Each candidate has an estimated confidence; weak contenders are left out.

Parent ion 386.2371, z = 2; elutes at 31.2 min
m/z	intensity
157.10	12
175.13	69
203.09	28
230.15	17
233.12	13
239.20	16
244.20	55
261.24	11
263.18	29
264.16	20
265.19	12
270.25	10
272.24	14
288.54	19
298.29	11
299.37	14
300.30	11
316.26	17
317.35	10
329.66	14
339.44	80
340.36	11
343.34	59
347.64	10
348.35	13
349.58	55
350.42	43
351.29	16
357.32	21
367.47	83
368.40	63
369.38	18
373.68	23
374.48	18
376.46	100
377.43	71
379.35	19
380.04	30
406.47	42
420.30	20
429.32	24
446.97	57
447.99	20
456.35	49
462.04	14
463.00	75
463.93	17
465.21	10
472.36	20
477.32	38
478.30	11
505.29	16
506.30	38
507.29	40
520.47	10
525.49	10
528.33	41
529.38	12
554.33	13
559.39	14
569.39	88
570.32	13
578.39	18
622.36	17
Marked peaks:
- y2 +PK, 244.20
- y3 +V, 343.34
- y4 +L, 456.35
- y5 +L, 569.39
- b2 +SD, 203.09
- b3 +L, 316.26
- b4 +L, 429.32
- b5 +V, 528.33
- a2, 175.13
- b5 13C, 529.38
- y5 13C, 570.32
What it could be:
- SDLLVPK (90%)
PTMs: none; Mass error: +7.6 ppm; Share of listed intensity explained: 24%; Cleavages seen: 4 of 6; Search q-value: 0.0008; Cleavage: one end was not made by the enzyme; Stretches of unproven order: S1-D2, P6-K7

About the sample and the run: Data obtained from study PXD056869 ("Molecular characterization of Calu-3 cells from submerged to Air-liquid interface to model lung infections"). Species: Homo sapiens. Recorded for this sample: strain: Calu-3; material: lung epithelial cells. Proteins were digested with trypsin. Fragmentation by CID; spectra measured on LTQ Orbitrap Velos. Expect fragment mass errors of up to 0.5 m/z.